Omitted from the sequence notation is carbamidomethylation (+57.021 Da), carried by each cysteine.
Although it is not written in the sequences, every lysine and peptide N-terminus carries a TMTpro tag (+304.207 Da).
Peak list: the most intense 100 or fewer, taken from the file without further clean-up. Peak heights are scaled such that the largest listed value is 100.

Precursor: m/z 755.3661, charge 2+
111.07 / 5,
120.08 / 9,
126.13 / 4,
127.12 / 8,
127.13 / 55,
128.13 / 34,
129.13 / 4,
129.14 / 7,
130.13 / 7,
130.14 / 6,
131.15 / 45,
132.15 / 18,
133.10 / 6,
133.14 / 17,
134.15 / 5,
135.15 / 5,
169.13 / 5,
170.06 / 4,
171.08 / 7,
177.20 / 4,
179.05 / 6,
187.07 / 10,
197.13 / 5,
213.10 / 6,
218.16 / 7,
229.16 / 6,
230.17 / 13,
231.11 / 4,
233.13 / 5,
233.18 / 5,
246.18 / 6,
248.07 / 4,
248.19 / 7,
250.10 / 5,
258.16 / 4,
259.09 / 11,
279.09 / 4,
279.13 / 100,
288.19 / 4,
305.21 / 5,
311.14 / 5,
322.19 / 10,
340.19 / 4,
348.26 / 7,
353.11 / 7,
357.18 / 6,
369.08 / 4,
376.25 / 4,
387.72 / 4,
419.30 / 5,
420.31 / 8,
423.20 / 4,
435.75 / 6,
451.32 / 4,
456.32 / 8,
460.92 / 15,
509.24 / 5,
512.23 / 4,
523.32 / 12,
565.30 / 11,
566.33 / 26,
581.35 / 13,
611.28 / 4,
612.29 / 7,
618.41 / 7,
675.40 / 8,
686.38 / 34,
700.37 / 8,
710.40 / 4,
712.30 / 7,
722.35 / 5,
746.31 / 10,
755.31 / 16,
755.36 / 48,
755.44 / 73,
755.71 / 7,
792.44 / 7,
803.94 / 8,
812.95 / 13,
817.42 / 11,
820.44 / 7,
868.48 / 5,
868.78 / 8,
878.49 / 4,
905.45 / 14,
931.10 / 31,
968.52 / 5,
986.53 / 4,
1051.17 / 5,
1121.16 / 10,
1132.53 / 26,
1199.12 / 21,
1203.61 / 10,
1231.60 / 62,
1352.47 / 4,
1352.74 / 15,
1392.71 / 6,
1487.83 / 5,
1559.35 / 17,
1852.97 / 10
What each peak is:
279.13: y2 +PY
376.25: b1 +A
523.32: b2 +F
686.38: b3 +Y
817.42: b4 +M
1132.53: b7 +EEG
1231.60: b8 +V
348.26: a1
1203.61: a8
755.36: precursor^2+
120.08: immonium F
305.21: cleaved tag
126.13: reporter ion
127.12: reporter ion
127.13: reporter ion
128.13: reporter ion
129.13: reporter ion
129.14: reporter ion
130.13: reporter ion
130.14: reporter ion
131.15: reporter ion
132.15: reporter ion
133.14: reporter ion
134.15: reporter ion
135.15: reporter ion
Top hit: AFYMEEGVPY
Estimated confidence: very strong
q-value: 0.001 | Source protein: PDZ and LIM domain protein 7 (PDLIM7, Q9NR12) | Protein positions: 378-387 | Organism: Homo sapiens | Measured neutral mass: 1508.718 Da | Termini: one end was not made by the enzyme | Stretches of unproven order: E5-G7, P9-Y10

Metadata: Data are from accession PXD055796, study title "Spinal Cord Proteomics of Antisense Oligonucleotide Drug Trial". The specimen is from Homo sapiens. Cleaved with trypsin. MS2 spectra: HCD, acquired on Orbitrap Astral.